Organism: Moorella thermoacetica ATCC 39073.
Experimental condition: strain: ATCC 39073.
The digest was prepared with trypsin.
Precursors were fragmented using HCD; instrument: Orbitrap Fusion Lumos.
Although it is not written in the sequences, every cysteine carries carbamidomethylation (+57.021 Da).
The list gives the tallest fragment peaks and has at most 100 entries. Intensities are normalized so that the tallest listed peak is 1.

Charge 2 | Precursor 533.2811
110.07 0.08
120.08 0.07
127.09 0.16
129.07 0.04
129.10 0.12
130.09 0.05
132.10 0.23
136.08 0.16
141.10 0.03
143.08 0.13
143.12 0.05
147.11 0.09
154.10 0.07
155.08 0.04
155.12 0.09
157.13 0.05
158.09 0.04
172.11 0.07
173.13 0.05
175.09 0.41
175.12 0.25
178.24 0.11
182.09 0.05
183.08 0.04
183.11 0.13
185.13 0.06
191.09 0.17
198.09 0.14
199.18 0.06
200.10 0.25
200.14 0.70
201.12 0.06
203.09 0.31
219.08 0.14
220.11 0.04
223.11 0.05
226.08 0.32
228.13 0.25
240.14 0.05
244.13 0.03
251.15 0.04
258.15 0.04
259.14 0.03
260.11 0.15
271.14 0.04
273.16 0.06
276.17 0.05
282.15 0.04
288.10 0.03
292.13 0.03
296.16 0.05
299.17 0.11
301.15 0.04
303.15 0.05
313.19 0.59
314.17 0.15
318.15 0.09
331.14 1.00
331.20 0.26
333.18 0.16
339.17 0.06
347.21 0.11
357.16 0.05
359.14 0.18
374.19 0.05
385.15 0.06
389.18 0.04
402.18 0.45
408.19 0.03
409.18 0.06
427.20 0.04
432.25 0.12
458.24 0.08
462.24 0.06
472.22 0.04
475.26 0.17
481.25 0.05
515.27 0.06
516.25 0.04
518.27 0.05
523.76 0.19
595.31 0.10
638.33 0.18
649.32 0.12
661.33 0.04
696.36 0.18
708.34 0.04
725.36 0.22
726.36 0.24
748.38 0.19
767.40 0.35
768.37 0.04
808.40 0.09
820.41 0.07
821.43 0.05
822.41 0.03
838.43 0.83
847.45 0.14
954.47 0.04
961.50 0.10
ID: NLAATYVGEK (high, 99%)
Mods: none
Precursor error: -2.4 ppm
Intensity explained: 25%
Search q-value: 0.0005
Residues the ladder does not order: N1-L2, G8-E9
Peak annotations:
y1-H2O: 129.10
y1-NH3: 130.09
imm Y: 136.08
y1: 147.11
a2: 200.14
b2: 228.13
int. AAT: 244.13
y2-H2O: 258.15
b3-NH3: 282.15
b3: 299.17
y3: 333.18
y4: 432.25
y5: 595.31
y6: 696.36
y7: 767.40
y8: 838.43